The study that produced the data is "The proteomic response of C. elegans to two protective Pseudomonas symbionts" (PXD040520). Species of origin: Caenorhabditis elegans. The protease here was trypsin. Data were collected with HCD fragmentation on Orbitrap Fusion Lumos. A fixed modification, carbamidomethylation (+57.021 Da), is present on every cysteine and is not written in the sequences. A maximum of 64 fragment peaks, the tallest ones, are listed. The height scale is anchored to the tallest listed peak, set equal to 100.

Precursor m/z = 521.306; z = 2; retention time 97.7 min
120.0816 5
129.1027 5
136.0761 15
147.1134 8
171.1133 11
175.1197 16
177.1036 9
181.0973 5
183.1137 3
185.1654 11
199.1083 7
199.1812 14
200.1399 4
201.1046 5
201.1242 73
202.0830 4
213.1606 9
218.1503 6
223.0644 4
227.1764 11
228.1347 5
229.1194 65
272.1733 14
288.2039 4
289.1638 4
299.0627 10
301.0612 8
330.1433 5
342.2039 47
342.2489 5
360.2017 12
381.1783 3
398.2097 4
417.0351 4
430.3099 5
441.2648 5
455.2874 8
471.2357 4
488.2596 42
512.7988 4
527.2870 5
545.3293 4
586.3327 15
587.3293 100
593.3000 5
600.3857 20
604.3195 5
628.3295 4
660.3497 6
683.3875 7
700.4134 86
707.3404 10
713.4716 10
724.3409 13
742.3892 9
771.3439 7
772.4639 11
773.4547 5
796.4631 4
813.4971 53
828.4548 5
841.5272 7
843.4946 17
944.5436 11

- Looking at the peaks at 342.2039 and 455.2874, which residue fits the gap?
  The residue matching the gap of 113.0835 is leucine or isoleucine (L/I), residue mass 113.0841.

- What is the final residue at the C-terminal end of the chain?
  Arginine [R].

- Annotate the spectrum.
  * 175.1197 = y1+ +R
* 289.1638 = y2+ +N
* 360.2017 = y3+ +A
* 488.2596 = y4+ +Q
* 587.3293 = y5+ +V
* 700.4134 = y6+ +L
* 813.4971 = y7+ +L
* 229.1194 = b2+ +DI
* 342.2039 = b3+ +L
* 455.2874 = b4+ +L
* 471.2357 = y4-NH3+
* 683.3875 = y6-NH3+
* 201.1242 = a2+
* 512.7988 = p-NH3++
* 185.1654 = int LV-CO
* 199.1812 = int IL-CO
* 200.1399 = int VQ-CO
* 213.1606 = int LV
* 227.1764 = int IL
* 228.1347 = int VQ

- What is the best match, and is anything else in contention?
  DILLVQANR [very strong]

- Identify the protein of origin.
  CUB-like domain-containing protein (dod-17, O45667), residues 231 to 239.

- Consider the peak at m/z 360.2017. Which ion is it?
  It is y3+ at m/z 360.2017: the last 3 residues (ANR), charge 1+.

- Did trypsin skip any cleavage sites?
  There are none.